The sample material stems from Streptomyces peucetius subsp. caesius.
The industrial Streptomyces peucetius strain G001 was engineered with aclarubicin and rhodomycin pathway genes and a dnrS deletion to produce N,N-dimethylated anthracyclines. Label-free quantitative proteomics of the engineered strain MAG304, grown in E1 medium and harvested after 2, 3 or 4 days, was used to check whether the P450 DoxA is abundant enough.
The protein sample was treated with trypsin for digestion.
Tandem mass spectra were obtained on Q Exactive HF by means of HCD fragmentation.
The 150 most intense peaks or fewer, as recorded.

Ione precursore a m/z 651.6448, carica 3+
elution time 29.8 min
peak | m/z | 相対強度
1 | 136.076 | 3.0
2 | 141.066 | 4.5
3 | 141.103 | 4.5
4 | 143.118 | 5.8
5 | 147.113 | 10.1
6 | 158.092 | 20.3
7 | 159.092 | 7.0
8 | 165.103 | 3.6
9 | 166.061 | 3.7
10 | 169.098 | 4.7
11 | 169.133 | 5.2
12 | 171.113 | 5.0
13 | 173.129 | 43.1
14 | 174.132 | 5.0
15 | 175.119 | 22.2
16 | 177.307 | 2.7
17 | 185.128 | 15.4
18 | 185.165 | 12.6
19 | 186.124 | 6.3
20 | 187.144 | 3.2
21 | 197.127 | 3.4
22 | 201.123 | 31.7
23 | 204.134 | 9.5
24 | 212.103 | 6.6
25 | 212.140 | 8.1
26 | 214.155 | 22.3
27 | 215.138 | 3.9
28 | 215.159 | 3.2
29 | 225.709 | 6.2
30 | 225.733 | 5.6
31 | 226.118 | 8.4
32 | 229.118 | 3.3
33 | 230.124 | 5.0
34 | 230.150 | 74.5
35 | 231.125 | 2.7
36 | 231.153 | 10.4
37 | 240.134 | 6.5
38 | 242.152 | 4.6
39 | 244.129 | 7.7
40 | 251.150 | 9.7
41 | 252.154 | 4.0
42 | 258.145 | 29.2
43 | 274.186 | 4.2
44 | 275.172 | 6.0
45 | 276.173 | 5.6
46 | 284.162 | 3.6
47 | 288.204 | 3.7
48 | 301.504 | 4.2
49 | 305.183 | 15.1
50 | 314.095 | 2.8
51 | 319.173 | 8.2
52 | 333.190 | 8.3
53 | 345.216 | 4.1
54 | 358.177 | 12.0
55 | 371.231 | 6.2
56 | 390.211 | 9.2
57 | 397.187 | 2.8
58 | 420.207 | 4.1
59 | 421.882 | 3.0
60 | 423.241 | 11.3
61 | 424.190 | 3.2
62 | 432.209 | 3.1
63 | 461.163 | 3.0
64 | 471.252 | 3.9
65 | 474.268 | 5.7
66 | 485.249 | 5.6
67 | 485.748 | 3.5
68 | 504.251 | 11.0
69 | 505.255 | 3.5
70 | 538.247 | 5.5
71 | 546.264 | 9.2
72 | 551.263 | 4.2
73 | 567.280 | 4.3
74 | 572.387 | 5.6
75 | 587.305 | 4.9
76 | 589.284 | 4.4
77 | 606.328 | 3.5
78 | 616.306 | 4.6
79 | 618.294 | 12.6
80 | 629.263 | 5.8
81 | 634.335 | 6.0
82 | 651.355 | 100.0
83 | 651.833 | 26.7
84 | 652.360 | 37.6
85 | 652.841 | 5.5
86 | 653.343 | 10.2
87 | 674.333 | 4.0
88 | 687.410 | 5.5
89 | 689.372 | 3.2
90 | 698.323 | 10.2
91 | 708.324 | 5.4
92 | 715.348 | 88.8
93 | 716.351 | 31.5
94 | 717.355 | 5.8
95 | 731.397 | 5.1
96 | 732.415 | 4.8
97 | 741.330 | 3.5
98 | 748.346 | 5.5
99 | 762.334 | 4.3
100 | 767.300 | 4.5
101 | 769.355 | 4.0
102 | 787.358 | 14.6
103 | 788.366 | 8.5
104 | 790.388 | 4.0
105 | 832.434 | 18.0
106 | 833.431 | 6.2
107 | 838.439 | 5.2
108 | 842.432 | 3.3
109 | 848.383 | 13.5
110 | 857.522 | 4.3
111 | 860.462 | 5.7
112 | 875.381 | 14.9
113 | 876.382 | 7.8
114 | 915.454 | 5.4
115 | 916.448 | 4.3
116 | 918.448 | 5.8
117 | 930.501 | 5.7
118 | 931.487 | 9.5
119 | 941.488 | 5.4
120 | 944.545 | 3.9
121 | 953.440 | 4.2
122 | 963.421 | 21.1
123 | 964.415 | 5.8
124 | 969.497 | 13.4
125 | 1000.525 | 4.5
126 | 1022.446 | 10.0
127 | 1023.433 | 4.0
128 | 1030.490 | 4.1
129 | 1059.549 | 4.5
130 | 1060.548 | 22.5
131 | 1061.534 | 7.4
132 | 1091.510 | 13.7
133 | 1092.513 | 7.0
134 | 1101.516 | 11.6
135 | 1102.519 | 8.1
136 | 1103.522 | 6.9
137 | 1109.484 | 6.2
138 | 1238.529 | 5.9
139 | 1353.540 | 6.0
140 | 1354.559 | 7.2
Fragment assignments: y(1) +R 175.12 | y(3) +SG 319.17 | y(4) +A 390.21 | y(5) +N 504.25 | y(6) +N 618.29 | y(7) +P 715.35 | y(7)^2+ 358.18 | y(8) +C(+57.02) 875.38 | y(9) +F 1022.45 | y(10) +S 1109.48 | y(11) +E 1238.53 | y(12) +D 1353.54 | y(13)^2+ +K 741.33 | y(15)^2+ +LT 848.38 | b(2) +(+57.02)-TV 258.15 | b(3) +L 371.23 | b(8) 931.49 | y(1)-NH3 158.09 | y(7)-NH3 698.32 | b(2)-H2O 240.13 | b(9)-H2O 1060.55 | b(9)-NH3 1061.53 | a(2) 230.15 | internal LT-CO 187.14 | internal LT-H2O 197.13 | internal PN 212.10 | internal LT 215.14 | internal KD 244.13 | a(2) M+1 231.15 | y(5) M+1 505.26 | y(7) M+1 716.35 | y(7) M+2 717.36 | y(8) M+1 876.38
Best hit: (+57.02)-TVLTKDESFC(+57.02)PNNASGR, 0.75
Measured neutral mass: 1951.913 Da